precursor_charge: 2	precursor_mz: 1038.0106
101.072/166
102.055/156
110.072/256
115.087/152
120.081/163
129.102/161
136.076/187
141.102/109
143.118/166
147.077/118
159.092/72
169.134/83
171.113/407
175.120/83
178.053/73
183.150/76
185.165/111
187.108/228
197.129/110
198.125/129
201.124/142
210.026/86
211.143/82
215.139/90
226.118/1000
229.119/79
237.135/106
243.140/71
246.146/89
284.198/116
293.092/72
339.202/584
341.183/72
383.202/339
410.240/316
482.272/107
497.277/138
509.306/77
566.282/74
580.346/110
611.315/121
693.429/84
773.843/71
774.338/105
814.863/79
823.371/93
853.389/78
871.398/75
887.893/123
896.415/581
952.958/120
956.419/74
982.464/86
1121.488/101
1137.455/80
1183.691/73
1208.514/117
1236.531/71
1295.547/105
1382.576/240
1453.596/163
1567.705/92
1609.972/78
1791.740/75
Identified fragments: 101.072 Imm-Q, 102.055 Imm-E, 110.072 Imm-H, 136.076 Imm-Y, 143.118 a2, 147.077 y1, 171.113 b2, 229.119 y2-17, 246.146 y2, 284.198 b3, 339.202 LPQ internal, 383.202 y3, 410.240 PQLA internal, 482.272 y4, 509.306 b5, 611.315 y5, 693.429 b7, 853.389 y7-18, 871.398 y7, 887.893 y16-17(2+), 896.415 y16(2+), 952.958 y17(2+), 1121.488 y9, 1208.514 y10, 1295.547 y11, 1382.576 y12
Sequence: AVLPQLASSSSYMEEVHVQ - 0.98
PTMs: none; Elemental formula: C90H143N23O31S; Calculated mass: 2074.0041 Da; Precursor mass error: +1.2 ppm; Bond coverage: 13 of 18; Observed mass: 2074.007 Da; Cleavage: one end was not made by the enzyme

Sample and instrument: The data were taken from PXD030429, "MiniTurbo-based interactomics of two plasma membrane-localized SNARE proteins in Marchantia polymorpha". The analysed material came from Marchantia polymorpha. Digestion enzyme: trypsin. Instrument: Q Exactive (fragmentation by HCD).